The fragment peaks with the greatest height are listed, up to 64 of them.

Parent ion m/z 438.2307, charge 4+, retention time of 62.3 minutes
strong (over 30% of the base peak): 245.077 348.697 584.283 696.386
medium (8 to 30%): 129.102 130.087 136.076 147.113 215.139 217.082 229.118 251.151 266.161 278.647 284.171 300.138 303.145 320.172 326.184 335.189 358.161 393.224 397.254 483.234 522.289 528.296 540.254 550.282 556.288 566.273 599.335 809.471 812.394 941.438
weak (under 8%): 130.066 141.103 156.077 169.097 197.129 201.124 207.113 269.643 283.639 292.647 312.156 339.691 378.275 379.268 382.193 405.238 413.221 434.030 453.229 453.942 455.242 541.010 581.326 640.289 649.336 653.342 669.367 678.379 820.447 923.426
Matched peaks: 129.102 y_1-H2O+, 130.087 y_1-NH3+, 136.076 imm Y, 141.103 internal PA-CO, 147.113 y_1+, 169.097 internal PA, 197.129 internal TL-H2O, 201.124 internal LD-CO, 215.139 internal TL, 217.082 internal DE-CO, 229.118 internal LD, 245.077 internal DE, 251.151 internal LH, 266.161 y_2-H2O+, 283.639 b_4-H2O++, 284.171 y_2+, 292.647 b_4++, 300.138 internal PAM, 303.145 b_2-NH3+, 320.172 b_2+, 348.697 y_6++, 358.161 internal LDE, 382.193 internal MLH, 397.254 y_3+, 405.238 y_7++, 413.221 internal LPAM, 453.229 internal AMLH, 455.242 a_3+, 483.234 b_3+, 528.296 y_4+, 550.282 internal PAMLH, 556.288 a_4+, 566.273 b_4-H2O+, 584.283 b_4+, 599.335 y_5+, 696.386 y_6+, 809.471 y_7+, 812.394 b_6+, 923.426 b_7-H2O+, 941.438 b_7+
First choice: YRYTLDELPAMLHK, 99%
Precursor mass error: +1.0 ppm; Stretches of unproven order: Y1-R2, L5-D6

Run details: This one is from Homo sapiens. Sample conditions: strain: U2OS; treatment: hydroxyurea; time: 24 h; extract: His10-SUMO-2 conjugate purification (denaturing). The sample was digested using trypsin. Precursors were fragmented using HCD.